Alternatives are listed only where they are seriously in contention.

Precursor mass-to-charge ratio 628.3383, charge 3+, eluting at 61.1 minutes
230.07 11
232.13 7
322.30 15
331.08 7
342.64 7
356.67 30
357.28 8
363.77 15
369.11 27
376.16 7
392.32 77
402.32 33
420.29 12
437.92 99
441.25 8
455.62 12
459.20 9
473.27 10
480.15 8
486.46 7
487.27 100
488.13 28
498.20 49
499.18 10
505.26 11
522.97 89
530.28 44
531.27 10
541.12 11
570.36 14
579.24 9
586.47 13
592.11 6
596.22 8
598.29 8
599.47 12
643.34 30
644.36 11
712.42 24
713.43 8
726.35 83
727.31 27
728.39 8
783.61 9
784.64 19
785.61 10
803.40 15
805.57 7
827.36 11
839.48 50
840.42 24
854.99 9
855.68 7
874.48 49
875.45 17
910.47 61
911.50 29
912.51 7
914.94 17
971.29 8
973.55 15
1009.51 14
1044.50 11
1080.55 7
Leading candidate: [TMT6plex]-ASAALC[Carbamidomethyl]AVALLDEHGR
Probability correct: 0.99
Modifications: a TMT 6/10/11-plex tag on the N-terminus and carbamidomethylation on C6
Chemical formula: C77[13C]4H136N23[15N]O25S
Precursor mass error: -0.2 ppm
Share of listed intensity explained: 73%
From protein: Thioredoxin domain-containing protein (PECAL_2P14170, A0A8J2WH89)
Precursor neutral mass: 1881.993 Da
Interpreted peaks:
ion	m/z
y2	232.13
y6++	363.77
y3	369.11
b6++	402.32
y7++	420.29
b7++	437.92
b3-H2O	441.25
y8++	455.62
b3	459.20
y4-H2O	480.15
b8++	487.27
y4	498.20
y4 isotope	499.18
y9++	505.26
b9++	522.97
b4	530.28
b4 isotope	531.27
y10++	541.12
b10-H2O++	570.36
b10++	579.24
y5-NH3	596.22
b5	643.34
b5 isotope	644.36
y6	726.35
y6 isotope	727.31
b6	803.40
y7	839.48
y7 isotope	840.42
b15++	854.99
b7	874.48
b7 isotope	875.45
y8	910.47
y8 isotope	911.50
b8	973.55
y9	1009.51
b9	1044.50
y10	1080.55

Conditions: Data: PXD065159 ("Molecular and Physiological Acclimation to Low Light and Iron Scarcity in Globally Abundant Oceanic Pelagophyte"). Sample origin: Pelagomonas calceolata. Sample conditions: strain: CCMP1756; material: cells; medium: Aquil synthetic seawater; mixed conditions: iron replete, deplete and resupply at high and low light, day and night, plus pooled reference; fraction: 4. Proteins were digested with trypsin. These are CID spectra acquired on LTQ Orbitrap Velos. Expect fragment mass errors of up to 0.5 m/z.